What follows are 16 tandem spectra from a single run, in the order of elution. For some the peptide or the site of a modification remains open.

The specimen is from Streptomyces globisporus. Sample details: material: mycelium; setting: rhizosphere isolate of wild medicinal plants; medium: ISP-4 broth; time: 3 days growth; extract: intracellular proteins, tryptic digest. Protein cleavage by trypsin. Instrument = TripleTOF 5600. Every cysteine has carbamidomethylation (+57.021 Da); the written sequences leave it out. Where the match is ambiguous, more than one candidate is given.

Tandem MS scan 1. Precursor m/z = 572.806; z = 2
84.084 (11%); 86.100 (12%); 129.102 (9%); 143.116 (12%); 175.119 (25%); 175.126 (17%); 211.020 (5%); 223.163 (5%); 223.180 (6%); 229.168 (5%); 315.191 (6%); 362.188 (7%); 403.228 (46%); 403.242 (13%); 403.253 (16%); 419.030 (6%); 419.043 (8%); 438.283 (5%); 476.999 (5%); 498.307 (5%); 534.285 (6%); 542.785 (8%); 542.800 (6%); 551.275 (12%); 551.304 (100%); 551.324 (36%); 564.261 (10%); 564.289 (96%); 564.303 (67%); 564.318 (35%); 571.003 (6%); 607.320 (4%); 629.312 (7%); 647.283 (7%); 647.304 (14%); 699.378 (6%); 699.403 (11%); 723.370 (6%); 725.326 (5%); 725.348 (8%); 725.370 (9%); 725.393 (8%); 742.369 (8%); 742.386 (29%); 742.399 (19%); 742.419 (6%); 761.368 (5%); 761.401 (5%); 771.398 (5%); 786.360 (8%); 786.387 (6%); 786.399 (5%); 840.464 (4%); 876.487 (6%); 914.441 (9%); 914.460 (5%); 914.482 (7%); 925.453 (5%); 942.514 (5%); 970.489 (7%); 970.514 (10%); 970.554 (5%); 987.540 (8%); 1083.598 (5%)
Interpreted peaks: none made
Peptide candidates: not identified
Observed mass: 1143.597 Da

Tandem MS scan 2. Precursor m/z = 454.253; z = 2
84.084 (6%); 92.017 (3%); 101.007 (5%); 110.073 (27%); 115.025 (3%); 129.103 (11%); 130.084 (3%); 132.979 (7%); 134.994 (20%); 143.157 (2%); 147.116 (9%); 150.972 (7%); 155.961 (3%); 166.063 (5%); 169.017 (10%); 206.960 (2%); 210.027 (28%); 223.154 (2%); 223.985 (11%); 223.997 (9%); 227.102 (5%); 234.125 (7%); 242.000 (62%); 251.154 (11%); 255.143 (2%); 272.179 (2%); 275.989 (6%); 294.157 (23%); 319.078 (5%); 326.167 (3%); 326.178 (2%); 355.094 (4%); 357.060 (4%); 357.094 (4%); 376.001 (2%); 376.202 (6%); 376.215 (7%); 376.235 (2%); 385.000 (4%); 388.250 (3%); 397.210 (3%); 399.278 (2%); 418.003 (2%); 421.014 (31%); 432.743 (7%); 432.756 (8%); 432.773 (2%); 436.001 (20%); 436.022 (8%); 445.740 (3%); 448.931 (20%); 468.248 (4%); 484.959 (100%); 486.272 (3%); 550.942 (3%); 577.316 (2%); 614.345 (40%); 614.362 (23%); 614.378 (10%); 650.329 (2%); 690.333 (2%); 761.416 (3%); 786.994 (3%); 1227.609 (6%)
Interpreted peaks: none made
Peptide candidates: unidentified
Observed mass: 906.491 Da

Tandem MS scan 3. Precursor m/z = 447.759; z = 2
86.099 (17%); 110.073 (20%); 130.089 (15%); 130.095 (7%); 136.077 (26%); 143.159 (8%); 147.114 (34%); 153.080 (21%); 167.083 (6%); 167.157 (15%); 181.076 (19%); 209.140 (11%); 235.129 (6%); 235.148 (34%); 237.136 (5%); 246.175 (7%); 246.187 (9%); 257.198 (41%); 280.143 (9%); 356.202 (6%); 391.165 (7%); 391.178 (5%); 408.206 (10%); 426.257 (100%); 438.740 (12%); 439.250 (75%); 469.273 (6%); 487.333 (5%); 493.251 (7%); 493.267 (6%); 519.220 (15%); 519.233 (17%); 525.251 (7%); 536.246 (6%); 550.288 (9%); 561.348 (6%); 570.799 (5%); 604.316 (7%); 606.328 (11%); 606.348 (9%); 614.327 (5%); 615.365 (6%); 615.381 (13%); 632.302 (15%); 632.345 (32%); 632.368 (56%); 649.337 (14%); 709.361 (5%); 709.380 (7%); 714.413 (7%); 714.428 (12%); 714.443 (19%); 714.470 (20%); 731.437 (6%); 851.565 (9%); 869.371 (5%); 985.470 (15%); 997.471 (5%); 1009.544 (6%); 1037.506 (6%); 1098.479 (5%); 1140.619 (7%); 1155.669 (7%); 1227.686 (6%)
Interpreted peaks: 86.10 immonium L/I | 110.07 immonium H | 130.09 y1-NH3 | 147.11 y1 | 153.08 a1 | 181.08 b1 | 246.19 y2 | 280.14 b2 | 391.18 b3-NH3 | 408.21 b3 | 439.25 p-NH3^2+ | 487.33 y4 | 519.23 b4-NH3 | 615.38 y5 | 649.34 b5 | 714.44 y6
Peptide candidates:
- [+43.0058]-HVQQLVK	0.90
Observed mass: 893.503 Da

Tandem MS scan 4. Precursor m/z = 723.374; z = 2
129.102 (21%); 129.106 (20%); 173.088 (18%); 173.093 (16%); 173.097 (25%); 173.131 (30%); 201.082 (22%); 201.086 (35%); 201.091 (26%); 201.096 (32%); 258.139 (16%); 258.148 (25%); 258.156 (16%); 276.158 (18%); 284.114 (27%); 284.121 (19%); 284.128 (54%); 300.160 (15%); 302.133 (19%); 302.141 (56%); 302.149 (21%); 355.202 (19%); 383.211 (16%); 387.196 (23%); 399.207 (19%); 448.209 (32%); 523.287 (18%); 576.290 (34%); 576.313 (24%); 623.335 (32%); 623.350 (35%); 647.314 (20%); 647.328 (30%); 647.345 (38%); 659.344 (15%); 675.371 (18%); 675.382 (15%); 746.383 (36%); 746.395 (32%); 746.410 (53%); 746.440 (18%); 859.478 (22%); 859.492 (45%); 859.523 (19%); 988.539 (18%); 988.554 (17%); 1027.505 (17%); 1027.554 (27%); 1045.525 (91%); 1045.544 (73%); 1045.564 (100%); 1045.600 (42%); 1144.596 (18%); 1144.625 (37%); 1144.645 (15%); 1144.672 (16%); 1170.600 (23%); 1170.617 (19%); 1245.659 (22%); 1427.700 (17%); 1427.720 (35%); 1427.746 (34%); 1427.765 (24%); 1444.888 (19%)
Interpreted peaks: 129.10 y1-H2O | 173.09 a2 | 201.09 b2 | 258.15 y2-H2O | 276.16 y2 | 284.12 b3-H2O | 302.13 b3 | 448.21 y4 | 523.29 y10^2+ | 576.29 y5 | 623.34 y12^2+ | 647.33 y6 | 746.41 y7 | 859.49 y8 | 988.54 y9 | 1027.55 y10-H2O | 1045.54 y10 | 1144.63 y11 | 1170.60 b12 | 1245.66 y12
Peptide candidates:
- AETVGEIVAKGDEK	0.99
Observed mass: 1444.733 Da

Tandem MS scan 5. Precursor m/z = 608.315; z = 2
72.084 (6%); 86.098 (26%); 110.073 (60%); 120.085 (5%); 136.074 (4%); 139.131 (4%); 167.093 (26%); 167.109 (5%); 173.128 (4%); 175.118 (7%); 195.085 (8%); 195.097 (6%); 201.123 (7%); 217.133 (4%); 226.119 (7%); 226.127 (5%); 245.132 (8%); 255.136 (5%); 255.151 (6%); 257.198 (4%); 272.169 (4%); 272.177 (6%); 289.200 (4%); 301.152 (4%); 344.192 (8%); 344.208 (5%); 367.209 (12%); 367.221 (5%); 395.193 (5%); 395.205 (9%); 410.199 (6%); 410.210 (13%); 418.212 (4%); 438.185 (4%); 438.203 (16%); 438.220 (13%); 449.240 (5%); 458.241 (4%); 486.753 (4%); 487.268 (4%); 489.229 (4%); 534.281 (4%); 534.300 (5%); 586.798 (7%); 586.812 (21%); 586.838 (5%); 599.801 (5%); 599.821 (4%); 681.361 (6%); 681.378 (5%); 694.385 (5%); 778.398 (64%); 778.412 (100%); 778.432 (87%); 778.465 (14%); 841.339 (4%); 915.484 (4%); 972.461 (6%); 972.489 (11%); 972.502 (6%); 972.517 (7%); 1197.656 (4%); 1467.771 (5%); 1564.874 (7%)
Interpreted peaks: 86.10 immonium L/I | 110.07 immonium H | 136.07 immonium Y | 175.12 y1 | 226.12 b2-H2O | 272.17 y2 | 301.15 b3 | 344.19 internal PFV | 410.21 a4 | 418.21 y3-NH3 | 438.20 b4 | 458.24 y7^2+ | 486.75 y8^2+ | 534.30 y4 | 599.80 p-NH3^2+ | 681.38 y5 | 778.43 y6 | 915.48 y7 | 972.50 y8
Peptide candidates:
- [+43.0058]-SIGHPFVYPR	0.85
Observed mass: 1214.615 Da

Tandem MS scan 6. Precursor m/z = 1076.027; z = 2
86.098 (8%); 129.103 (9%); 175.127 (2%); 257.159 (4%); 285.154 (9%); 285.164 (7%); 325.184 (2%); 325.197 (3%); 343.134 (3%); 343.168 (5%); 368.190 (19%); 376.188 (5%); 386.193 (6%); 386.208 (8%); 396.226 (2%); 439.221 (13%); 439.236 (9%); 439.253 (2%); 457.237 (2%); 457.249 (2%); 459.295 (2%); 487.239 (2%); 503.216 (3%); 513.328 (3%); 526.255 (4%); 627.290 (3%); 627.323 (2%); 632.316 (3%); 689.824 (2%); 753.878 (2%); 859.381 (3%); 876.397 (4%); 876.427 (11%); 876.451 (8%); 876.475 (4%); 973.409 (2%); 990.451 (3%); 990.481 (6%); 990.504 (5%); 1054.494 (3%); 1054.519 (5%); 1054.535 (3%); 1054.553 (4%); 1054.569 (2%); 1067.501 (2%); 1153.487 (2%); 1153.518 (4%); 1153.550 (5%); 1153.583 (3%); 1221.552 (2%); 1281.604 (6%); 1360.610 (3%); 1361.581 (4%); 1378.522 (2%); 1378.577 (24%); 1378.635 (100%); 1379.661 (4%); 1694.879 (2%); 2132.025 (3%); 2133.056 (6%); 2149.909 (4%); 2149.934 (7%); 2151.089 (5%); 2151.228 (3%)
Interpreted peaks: 86.10 immonium L/I | 257.16 a3 | 285.15 b3 | 368.19 b4-H2O | 376.19 y4 | 386.21 b4 | 439.24 b5-H2O | 457.24 b5 | 526.26 b6-H2O | 632.32 y6 | 689.82 y13^2+ | 753.88 y14^2+ | 876.43 y8 | 990.48 y9 | 990.50 y19^2+ | 1067.50 p-NH3^2+ | 1153.55 y10 | 1281.60 y12 | 1378.64 y13
Peptide candidates:
- [+43.0058]-GALTASTKPGAYNPFQQGSGR	0.85
Observed mass: 2150.039 Da

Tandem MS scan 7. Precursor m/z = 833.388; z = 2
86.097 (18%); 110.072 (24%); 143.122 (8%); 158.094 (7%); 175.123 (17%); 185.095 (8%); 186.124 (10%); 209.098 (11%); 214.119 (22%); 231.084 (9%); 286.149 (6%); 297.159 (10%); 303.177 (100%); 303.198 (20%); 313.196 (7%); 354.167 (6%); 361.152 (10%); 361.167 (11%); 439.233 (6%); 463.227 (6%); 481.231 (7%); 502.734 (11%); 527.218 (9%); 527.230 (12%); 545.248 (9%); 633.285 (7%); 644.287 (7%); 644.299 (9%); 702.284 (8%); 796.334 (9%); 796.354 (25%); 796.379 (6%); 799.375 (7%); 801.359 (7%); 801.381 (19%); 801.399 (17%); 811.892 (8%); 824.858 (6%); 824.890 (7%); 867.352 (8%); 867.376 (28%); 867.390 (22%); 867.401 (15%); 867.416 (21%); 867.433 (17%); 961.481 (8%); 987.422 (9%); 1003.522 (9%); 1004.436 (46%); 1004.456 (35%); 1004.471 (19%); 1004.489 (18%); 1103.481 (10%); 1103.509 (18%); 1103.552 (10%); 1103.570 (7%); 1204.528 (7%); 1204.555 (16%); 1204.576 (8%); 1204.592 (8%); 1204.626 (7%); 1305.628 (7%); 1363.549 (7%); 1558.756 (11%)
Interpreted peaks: 86.10 immonium L/I | 110.07 immonium H | 158.09 y1-NH3 | 186.12 a2 | 214.12 b2 | 286.15 y2-NH3 | 303.18 y2 | 361.15 b3 | 439.23 internal TTVH | 502.73 y8^2+ | 545.25 b5-H2O | 633.29 y5 | 644.30 b6-H2O | 796.35 y6 | 799.38 b7 | 824.86 p-NH3^2+ | 867.40 y7 | 987.42 y8-NH3 | 1004.46 y8 | 1103.51 y9 | 1204.58 y10 | 1305.63 y11
Peptide candidates:
- [+43.0058]-GLM[+15.9949]TTVHAYTNDQR	0.85
Observed mass: 1664.761 Da

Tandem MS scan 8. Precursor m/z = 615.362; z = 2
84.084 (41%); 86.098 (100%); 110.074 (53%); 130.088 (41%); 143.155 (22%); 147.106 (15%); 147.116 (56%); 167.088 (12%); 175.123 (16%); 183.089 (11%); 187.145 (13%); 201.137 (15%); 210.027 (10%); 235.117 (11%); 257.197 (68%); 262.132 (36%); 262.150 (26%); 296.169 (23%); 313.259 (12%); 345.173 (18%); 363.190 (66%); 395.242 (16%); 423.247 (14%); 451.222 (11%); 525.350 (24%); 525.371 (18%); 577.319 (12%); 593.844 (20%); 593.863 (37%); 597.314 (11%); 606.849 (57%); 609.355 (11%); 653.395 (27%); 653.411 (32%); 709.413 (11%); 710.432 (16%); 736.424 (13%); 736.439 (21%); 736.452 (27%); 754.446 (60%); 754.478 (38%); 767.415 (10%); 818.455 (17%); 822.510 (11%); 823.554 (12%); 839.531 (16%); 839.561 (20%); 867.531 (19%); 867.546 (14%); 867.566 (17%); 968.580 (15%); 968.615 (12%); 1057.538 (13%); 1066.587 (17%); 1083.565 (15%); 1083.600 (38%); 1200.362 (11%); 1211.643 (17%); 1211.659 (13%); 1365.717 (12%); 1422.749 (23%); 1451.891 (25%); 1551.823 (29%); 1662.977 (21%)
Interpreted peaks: 86.10 immonium L/I | 130.09 y1-NH3 | 296.17 b2-NH3 | 345.17 y3-H2O | 363.19 y3 | 395.24 b3-NH3 | 525.35 b4 | 577.32 y5 | 606.85 p-NH3^2+ | 653.41 b5 | 736.45 b6-H2O | 754.45 b6 | 818.46 y7 | 867.55 b7 | 968.58 b8 | 1066.59 b9-NH3 | 1083.60 b9
Peptide candidates:
- [+43.0058]-RLVLQTITDK	0.80
Observed mass: 1228.709 Da

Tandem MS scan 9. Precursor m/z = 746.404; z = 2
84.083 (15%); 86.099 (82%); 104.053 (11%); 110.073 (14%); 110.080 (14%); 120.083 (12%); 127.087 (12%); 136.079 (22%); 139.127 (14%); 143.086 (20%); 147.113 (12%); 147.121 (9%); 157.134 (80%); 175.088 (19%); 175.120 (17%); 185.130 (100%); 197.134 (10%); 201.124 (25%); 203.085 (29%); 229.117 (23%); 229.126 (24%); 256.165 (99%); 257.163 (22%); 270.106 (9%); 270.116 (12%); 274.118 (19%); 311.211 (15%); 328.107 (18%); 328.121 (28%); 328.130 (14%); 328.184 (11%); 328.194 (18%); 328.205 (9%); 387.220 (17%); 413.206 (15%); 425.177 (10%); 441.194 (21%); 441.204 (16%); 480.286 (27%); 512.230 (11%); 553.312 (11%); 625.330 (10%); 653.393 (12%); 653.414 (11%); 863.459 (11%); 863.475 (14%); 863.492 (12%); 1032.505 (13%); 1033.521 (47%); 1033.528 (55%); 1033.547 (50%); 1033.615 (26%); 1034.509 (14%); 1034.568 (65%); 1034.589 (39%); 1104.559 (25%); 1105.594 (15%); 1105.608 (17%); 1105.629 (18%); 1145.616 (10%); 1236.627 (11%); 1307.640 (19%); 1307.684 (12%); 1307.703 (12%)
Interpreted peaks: 86.10 immonium L/I | 104.05 immonium M | 147.11 y1 | 157.13 a2 | 185.13 b2 | 256.17 b3 | 480.29 y4 | 1033.55 y9
Peptide candidates:
- ALAMAPDDLIAYVK selected as M+1	0.30
Observed mass: 1490.793 Da (M+1 peak)

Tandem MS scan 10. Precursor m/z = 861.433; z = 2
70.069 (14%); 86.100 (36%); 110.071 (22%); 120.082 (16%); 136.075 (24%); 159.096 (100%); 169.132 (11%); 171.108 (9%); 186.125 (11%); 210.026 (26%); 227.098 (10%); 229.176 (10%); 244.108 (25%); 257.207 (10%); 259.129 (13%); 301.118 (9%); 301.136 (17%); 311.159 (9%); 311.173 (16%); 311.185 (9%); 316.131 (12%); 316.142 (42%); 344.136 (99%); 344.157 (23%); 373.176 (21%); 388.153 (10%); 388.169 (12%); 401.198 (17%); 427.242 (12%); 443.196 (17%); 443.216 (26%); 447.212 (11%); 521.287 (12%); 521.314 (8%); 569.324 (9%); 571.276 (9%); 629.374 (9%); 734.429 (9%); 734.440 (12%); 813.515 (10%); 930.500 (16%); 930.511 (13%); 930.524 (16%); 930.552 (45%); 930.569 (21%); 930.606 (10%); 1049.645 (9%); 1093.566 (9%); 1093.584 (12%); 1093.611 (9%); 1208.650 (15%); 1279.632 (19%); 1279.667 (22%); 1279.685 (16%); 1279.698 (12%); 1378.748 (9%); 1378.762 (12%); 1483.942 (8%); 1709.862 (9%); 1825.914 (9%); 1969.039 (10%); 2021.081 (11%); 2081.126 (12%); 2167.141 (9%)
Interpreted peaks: 86.10 immonium L/I | 120.08 immonium F | 136.08 immonium Y | 159.10 immonium W | 311.17 internal PVN | 316.14 a3 | 344.14 b3 | 443.20 b4 | 521.31 y4 | 734.43 y6 | 930.55 y8 | 1093.61 y9 | 1208.65 y10 | 1279.67 y11 | 1378.75 y12
Peptide candidates:
- [+43.0058]-GGWVADYPVNVNFLK	0.85
Observed mass: 1720.851 Da

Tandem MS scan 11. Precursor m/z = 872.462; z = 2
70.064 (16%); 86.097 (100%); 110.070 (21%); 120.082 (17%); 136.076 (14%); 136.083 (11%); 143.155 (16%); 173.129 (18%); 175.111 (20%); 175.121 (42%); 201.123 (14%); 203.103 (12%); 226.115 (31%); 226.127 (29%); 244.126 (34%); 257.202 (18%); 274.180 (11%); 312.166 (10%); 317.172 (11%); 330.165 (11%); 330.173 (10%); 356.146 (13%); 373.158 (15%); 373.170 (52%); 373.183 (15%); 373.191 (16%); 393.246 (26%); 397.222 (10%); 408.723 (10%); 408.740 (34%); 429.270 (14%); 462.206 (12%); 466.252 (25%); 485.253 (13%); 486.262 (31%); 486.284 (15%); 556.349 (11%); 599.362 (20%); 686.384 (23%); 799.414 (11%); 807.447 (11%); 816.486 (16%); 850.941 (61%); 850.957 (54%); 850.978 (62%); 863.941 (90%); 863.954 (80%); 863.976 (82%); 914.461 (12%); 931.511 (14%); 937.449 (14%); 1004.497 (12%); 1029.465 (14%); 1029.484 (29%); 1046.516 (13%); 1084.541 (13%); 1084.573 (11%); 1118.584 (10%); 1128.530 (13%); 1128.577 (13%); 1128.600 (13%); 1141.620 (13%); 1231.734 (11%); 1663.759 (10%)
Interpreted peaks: 86.10 immonium L/I | 175.12 y1 | 226.12 b2-H2O | 244.13 b2 | 373.17 b3 | 408.74 y7^2+ | 466.25 y8^2+ | 486.26 b4 | 486.28 y4-NH3 | 599.36 y5-NH3 | 686.38 y12^2+ | 807.45 y14^2+ | 863.95 p-NH3^2+ | 914.46 y8-NH3 | 931.51 y8 | 1029.48 y9-NH3 | 1046.52 y9 | 1128.53 b10 | 1128.58 y10-NH3
Peptide candidates:
- [+43.0058]-SIELLVDDAELATRR	0.45
- [+43.0058]-SIELIVDDAELATRR	0.45
Observed mass: 1742.909 Da

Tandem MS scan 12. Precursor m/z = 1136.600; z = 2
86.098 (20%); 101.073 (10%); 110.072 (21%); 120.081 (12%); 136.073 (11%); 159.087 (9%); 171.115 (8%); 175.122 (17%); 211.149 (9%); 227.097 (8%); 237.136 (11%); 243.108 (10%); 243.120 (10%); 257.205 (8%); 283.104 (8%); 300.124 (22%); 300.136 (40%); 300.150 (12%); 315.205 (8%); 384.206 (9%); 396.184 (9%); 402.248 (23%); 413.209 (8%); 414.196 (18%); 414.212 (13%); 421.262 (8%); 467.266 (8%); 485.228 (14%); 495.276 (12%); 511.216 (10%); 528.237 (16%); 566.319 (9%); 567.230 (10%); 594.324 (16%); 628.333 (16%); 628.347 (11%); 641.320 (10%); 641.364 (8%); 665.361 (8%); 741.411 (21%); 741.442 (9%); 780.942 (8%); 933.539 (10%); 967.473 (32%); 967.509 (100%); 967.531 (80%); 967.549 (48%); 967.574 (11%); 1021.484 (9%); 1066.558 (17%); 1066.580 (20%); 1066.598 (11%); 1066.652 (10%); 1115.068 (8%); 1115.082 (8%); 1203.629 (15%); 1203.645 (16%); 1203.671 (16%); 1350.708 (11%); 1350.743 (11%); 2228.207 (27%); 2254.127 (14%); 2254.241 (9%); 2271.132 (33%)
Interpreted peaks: 86.10 immonium L/I | 110.07 immonium H | 120.08 immonium F | 175.12 y1 | 243.11 b2 | 283.10 b3-NH3 | 300.14 b3 | 384.21 internal FHV | 396.18 b4-NH3 | 402.25 y4 | 413.21 b4 | 414.20 internal QGLD | 495.28 internal PLFH | 511.22 b5-NH3 | 528.24 b5 | 628.35 y6 | 641.32 b6 | 741.41 y7 | 780.94 y14^2+ | 967.53 y9 | 1066.60 y10 | 1203.65 y11 | 1350.71 y12
Peptide candidates:
- [+43.0058]-AQGLDLAPLFHVPELPEGAVR	0.85
Observed mass: 2271.185 Da

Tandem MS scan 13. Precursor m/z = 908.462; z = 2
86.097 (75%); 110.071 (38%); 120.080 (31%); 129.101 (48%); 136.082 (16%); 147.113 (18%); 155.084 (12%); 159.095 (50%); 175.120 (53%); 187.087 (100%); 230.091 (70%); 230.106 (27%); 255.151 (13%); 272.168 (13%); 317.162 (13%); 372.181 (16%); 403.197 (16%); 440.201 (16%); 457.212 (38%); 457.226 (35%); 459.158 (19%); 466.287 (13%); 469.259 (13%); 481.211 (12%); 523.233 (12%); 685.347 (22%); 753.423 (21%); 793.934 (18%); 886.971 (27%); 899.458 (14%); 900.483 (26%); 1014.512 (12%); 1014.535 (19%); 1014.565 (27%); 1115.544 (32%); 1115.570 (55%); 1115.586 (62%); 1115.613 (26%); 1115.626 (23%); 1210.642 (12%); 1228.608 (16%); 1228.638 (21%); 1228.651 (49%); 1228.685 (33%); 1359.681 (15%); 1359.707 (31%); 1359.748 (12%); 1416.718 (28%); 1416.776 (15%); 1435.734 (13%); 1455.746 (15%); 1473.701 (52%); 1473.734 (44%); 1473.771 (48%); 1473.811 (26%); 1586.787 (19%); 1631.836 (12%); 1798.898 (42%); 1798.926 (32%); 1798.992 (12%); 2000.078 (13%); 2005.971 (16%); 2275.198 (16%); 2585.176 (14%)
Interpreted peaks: 86.10 immonium L/I | 120.08 immonium F | 175.12 y1 | 230.09 b1 | 403.20 internal GMLT | 457.23 b4 | 753.42 y6 | 793.93 y14^2+ | 899.46 p-H2O^2+ | 900.48 y7 | 1014.54 y8 | 1115.59 y9 | 1210.64 y10-H2O | 1228.69 y10 | 1359.71 y11 | 1416.72 y12 | 1455.75 y13-H2O | 1473.73 y13
Peptide candidates:
- [+43.0058]-WLGGMLTNFSTVYKR	0.90
Observed mass: 1814.909 Da

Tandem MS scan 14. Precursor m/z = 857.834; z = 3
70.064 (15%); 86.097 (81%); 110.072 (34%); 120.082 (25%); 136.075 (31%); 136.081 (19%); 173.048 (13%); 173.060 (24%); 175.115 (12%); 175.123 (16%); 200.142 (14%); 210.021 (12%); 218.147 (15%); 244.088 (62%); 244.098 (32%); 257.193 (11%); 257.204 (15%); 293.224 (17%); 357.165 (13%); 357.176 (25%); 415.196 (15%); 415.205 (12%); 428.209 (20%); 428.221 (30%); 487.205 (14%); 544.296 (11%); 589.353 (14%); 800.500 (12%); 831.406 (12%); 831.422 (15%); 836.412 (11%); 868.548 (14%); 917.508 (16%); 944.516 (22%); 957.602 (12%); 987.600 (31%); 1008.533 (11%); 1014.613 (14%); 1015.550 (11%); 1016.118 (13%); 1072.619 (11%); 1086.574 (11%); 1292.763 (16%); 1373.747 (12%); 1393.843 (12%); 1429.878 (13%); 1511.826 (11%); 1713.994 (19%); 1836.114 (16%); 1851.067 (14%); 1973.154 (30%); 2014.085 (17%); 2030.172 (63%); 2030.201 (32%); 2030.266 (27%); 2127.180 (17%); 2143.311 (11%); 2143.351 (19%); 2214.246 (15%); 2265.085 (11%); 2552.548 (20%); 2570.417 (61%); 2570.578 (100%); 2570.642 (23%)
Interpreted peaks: 70.06 immonium P | 86.10 immonium L/I | 110.07 immonium H | 136.08 immonium Y | 218.15 y2 | 244.09 b2 | 357.18 b3 | 428.21 b4 | 836.41 b8 | 868.55 y16^2+ | 917.51 b18-H2O^2+ | 987.60 y18^2+ | 1016.12 y19^2+
Peptide candidates:
- [+43.0058]-EALALGHTPRPVLVGPVTYLLLAK	0.40
Observed mass: 2570.480 Da

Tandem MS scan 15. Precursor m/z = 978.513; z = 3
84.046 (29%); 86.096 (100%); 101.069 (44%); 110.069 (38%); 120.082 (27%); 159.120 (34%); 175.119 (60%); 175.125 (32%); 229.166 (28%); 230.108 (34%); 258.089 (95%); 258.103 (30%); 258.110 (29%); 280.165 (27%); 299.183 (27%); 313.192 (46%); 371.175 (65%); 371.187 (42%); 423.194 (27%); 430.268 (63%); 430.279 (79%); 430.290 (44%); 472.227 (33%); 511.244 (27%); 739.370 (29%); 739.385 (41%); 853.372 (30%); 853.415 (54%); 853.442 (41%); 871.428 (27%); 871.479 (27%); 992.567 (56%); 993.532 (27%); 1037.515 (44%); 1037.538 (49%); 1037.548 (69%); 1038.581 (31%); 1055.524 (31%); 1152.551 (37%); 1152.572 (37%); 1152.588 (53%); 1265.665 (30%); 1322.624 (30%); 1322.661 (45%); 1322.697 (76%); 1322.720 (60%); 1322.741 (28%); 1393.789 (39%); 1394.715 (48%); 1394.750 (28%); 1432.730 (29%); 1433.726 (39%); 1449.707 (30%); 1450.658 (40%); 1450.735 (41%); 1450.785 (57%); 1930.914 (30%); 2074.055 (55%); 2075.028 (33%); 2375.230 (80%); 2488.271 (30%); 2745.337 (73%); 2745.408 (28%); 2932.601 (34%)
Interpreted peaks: 86.10 immonium L/I | 110.07 immonium H | 175.12 y1 | 371.18 internal PCL | 430.28 y4 | 739.39 y7 | 853.42 y8 | 1037.55 y10 | 1152.57 y11 | 1152.59 b11-H2O | 1265.67 y12 | 1322.70 y13 | 1432.73 y14-H2O | 1433.73 y14-NH3 | 1450.74 y14
Peptide candidates:
- SVPCLTTVQALAAAVQGIDALNHGDVGVR selected as M+1	0.90
Observed mass: 2932.517 Da (M+1 peak)

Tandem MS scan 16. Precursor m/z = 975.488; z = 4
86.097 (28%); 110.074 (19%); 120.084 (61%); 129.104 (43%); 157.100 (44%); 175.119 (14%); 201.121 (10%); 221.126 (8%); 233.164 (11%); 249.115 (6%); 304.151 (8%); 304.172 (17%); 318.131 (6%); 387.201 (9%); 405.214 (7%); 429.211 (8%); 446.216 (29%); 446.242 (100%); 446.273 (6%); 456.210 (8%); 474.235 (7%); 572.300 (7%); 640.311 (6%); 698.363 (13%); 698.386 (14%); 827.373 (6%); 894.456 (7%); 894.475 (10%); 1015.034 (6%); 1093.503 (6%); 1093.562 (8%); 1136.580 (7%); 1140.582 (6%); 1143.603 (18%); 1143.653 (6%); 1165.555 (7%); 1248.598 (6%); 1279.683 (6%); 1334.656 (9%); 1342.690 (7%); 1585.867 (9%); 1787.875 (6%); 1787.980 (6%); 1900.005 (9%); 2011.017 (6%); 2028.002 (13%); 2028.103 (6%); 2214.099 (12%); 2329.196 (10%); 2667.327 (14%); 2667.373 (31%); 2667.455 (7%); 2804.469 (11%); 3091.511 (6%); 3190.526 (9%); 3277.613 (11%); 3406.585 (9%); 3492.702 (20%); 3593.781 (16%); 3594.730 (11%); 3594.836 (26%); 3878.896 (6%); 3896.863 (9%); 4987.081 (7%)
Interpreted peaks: 86.10 immonium L/I | 110.07 immonium H | 129.10 a1 | 157.10 b1 | 175.12 y1 | 318.13 internal TSE | 387.20 b3-H2O | 405.21 b3 | 429.21 y4-NH3 | 446.24 y4 | 474.24 b4-H2O | 572.30 y10^2+ | 894.46 y16^2+ | 1015.03 y18^2+ | 1093.56 y30^3+ | 1136.58 y31^3+ | 1143.60 y10 | 1585.87 y14 | 2011.02 y18-H2O
Peptide candidates:
- [+43.0058]-LFTSESVTEGHPDKIADQISDTILDALLREDPSSR	0.40
Observed mass: 3897.923 Da